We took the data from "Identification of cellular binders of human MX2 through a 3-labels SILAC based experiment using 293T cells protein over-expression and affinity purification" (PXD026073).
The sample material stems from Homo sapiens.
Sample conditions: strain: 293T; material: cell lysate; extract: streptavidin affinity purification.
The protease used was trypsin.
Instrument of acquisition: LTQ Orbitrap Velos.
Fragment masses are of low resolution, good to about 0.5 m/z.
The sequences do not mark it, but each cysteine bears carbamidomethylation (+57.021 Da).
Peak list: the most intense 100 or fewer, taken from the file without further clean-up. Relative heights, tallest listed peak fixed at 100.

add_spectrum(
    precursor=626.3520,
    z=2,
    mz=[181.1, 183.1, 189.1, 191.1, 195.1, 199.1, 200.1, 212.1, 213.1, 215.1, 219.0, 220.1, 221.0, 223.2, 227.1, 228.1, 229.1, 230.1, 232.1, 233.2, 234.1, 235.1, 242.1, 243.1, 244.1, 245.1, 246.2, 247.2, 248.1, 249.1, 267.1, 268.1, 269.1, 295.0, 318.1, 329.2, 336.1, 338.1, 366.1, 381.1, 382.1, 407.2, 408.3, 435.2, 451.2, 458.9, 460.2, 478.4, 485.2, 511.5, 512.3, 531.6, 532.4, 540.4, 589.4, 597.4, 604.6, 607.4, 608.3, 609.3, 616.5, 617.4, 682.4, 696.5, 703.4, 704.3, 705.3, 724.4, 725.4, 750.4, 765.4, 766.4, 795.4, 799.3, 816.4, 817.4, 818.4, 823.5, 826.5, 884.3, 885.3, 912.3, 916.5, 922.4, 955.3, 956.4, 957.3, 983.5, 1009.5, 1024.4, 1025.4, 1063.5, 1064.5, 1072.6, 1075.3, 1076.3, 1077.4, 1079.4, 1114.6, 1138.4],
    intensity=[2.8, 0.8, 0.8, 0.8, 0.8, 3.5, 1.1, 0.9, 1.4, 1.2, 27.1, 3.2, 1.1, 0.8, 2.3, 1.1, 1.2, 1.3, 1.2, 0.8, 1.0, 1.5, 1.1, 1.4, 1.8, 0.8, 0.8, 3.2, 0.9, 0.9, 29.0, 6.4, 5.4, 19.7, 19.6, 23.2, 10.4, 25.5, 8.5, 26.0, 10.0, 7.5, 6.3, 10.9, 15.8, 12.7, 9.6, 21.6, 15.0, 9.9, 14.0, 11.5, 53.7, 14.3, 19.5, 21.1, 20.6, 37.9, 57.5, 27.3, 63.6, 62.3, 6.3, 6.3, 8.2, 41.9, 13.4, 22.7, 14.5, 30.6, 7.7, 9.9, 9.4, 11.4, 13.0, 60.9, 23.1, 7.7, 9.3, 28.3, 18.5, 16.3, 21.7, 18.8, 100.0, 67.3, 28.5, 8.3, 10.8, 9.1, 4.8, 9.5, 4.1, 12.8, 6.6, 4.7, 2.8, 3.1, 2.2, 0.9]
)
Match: STFVLDEFK(+4)R(+6)
Reliability: very high
Alternative assignments: none close
Mods: a SILAC label on K9 and a heavy SILAC label on R10
Cleavages seen: 7 of 9
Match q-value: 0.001
Taxon: Homo sapiens
Observed mass: 1250.689 Da
Order taken from the database: S1-T2, F8-K9
Assignments:
- y1, 181.1
- y3, 460.2
- y4, 589.4
- y5, 704.3
- y6, 817.4
- y7, 916.5
- y7^2+, 458.9
- y8, 1063.5
- y8^2+, 532.4
- b3, 336.1
- b4, 435.2
- y6-18, 799.3
- b3-18, 318.1
- a4, 407.2
- y5 M+1, 705.3
- y6 M+1, 818.4
- y8 M+1, 1064.5